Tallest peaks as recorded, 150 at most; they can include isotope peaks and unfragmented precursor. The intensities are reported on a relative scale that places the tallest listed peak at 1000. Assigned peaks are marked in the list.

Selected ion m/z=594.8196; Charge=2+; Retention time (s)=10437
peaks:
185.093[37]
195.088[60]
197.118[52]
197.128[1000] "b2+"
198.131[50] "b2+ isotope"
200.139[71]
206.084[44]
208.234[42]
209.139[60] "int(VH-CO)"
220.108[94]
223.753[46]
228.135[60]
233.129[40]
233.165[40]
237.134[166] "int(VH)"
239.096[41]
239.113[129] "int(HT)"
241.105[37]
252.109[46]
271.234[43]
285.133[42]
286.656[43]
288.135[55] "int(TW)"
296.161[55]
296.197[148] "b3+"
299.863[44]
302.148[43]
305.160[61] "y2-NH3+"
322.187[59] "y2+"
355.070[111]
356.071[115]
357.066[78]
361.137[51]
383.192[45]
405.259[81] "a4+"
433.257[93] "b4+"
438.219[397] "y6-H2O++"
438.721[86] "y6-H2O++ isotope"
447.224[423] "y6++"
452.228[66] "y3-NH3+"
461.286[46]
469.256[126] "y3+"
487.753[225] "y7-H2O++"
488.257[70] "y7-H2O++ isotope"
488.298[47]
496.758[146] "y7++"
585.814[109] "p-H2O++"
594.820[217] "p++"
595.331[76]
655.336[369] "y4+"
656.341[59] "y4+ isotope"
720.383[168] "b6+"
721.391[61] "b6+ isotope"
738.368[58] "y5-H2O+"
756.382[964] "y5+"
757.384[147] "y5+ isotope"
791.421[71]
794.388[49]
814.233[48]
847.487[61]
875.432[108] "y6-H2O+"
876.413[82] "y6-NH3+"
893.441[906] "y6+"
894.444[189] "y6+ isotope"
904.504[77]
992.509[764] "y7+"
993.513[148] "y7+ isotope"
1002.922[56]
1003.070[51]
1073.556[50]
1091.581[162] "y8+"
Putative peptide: PVVHTWFFR (confidence 0.99)
Modified residues: none | Formula: C60H81N15O11 | Monoisotopic mass: 1187.6240 Da | Mass error: +0.5 ppm | Bond coverage: 7 of 8 | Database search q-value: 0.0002 | Protein match: DNA-directed RNA polymerase subunit beta' (rpoC, Q8KG14) | Order not fixed by the main ion series: F8-R9

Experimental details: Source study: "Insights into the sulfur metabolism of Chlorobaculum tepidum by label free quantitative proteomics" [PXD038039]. Source species: Chlorobaculum tepidum TLS. Protease used: trypsin. Fragmentation: HCD.